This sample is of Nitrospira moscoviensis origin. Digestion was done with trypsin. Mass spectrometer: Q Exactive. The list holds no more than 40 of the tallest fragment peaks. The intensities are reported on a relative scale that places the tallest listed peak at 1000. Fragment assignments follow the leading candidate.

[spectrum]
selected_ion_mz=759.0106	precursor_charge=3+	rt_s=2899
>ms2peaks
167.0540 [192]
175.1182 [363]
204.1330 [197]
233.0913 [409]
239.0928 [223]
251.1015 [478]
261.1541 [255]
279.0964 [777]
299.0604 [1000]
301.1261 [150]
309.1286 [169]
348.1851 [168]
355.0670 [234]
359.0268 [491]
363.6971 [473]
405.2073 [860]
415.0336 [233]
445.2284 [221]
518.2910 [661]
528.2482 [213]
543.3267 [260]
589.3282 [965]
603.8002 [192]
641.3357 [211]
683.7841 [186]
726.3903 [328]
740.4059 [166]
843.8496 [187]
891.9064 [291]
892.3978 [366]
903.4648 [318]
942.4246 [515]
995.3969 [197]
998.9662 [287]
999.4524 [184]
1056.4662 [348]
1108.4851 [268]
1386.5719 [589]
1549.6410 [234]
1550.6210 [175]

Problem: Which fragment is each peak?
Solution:
ion	m/z
y2 +GK	204.13
y3 +G	261.15
y4 +S	348.19
y5 +G	405.21
y6 +I	518.29
y7 +A	589.33
y8 +H	726.39
y8^2	363.70
y9^2 +Y	445.23
y17^2	891.91
y18^2 +T	942.42
y19^2 +I	998.97
b2 +YD	279.10
b12	1386.57
b13 +Y	1549.64
b14^2 +H	843.85
a2	251.10
int. YH	301.13

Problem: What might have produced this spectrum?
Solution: YDITGGRYEESDYHAIGSGGK (prob. 0.99)

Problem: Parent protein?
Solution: Proteasome subunit beta (prcB, A0A0K2GG69), residues 173 to 193.

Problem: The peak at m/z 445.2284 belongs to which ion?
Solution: Ion: y9^2. m/z: 445.2284. Corresponds to the last 9 residues (YHAIGSGGK), charge 2+.

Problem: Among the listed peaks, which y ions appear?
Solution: y2, y3, y4, y5, y6, y7, y8, y9, y17, y18 and y19.

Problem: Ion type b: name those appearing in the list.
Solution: b2, b12, b13 and b14.